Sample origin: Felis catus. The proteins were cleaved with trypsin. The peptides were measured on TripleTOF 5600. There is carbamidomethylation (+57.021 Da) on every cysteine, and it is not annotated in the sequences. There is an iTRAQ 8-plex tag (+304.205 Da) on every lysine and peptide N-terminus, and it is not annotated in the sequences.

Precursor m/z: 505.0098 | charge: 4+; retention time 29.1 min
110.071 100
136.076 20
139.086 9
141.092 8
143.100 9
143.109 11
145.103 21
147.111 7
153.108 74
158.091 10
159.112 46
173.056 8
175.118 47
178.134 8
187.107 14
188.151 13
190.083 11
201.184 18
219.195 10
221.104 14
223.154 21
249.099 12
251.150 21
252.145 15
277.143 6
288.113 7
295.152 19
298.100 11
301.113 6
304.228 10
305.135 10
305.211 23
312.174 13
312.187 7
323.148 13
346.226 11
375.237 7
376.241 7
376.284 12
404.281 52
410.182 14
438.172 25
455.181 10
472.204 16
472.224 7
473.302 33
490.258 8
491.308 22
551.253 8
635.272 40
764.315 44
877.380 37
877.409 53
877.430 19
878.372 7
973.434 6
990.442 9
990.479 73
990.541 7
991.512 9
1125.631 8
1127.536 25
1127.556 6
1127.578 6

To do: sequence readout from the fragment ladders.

With a charge of 4+, the precursor at m/z 505.0098 amounts to 2016.010 Da as a neutral molecule.

y series, read from the C-terminus, beginning at water plus a proton (19.018):
y1 175.118: +156.100 = R
y2 312.174: +137.056 = H
y3 472.204: +160.030 = C(+57.02)
y4 635.272: +163.068 = Y
y5 764.315: +129.043 = E
y6 877.409: +113.094 = L/I
y7 990.479: +113.070 = L/I
y8 1127.536: +137.057 = H
What is left from the last y ion to MH+: 889.48 = an unresolved gap

b series, reading in from the N-terminus, initial value a proton (1.007):
b1 404.281: +403.274 = V with the terminal +304.21
b2 491.308: +87.027 = S

Across the two ladders, b 491.308 to the complement of y 1127.536: 399.18 = an unresolved gap

From these steps alone: VS{399.18}HLLEYCHR. L = Leu or Ile.

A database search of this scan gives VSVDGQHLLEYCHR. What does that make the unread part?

VDGQ weighs 399.175, for the gap of 399.18.
Peptide mass: 2016.015 Da (calculated).

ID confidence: 99%
Peak annotations: 110.07 H immonium; 136.08 Y immonium; 158.09 y1-17; 159.11 internal-SV-28; 173.06 internal-DG; 175.12 y1; 187.11 internal-SV; 223.15 internal-HL-28; 251.15 internal-HL; 295.15 y2-17; 301.11 internal-DGQ; 305.21 tag ion; 312.17 y2; 323.15 internal-GQH; 376.28 a1; 404.28 b1; 438.17 internal-DGQH; 455.18 y3-17; 472.20 y3; 473.30 b2-18; 491.31 b2; 635.27 y4; 764.32 y5; 877.41 y6; 990.48 y7; 1127.54 y8